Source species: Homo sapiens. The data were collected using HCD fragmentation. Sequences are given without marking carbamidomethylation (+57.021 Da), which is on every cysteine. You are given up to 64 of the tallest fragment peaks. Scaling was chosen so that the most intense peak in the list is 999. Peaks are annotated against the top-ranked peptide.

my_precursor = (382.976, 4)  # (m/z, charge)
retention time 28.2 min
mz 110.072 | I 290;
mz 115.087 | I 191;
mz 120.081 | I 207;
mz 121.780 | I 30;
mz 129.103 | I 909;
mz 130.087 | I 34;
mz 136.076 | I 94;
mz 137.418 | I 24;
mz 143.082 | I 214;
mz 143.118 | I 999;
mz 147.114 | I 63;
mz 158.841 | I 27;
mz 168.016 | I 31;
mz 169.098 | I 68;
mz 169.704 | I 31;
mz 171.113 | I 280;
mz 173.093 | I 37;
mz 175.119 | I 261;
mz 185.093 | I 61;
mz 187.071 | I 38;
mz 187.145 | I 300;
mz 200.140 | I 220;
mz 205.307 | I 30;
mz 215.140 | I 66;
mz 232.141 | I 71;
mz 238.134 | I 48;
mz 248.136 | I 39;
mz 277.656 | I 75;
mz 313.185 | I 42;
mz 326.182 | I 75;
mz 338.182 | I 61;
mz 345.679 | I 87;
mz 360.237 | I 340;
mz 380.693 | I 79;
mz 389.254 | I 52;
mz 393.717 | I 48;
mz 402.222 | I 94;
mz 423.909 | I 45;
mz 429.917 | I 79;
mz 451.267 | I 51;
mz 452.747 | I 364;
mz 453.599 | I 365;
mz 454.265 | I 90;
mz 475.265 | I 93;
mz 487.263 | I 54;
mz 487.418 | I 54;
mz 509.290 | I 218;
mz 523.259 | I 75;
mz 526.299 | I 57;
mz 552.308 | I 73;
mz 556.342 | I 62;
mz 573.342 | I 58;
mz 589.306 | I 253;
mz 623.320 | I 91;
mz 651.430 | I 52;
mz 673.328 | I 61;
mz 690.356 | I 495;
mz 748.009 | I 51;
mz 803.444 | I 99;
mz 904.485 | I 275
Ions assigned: y1 (175.119), y2 (232.141), y3 (360.237), y4 (475.265), y4++ (238.134), y5 (589.306), y6 (690.356), y6++ (345.679), y7 (803.444), y7++ (402.222), y8 (904.485), y8++ (452.747), y9++ (509.290), y10++ (573.342), y12+++ (453.599), b1 (171.113), y6-NH3 (673.328), a1 (143.118), internal-IT-CO (187.145), internal-IT (215.140)
Peptide: [+42.0106]-KVNKITITNDKGR [almost certain]
Elemental formula: C65H117N21O21
Calculated mass: 1527.8733 Da
Share of listed intensity explained: 55%
Backbone bonds with an ion: 11 of 12
Protein: Heat shock 70 kDa protein 1-like (HSPA1L, P34931)
Position in protein: 499-511
Neutral mass: 1527.875 Da
Residues whose order the peaks leave open: V2-N3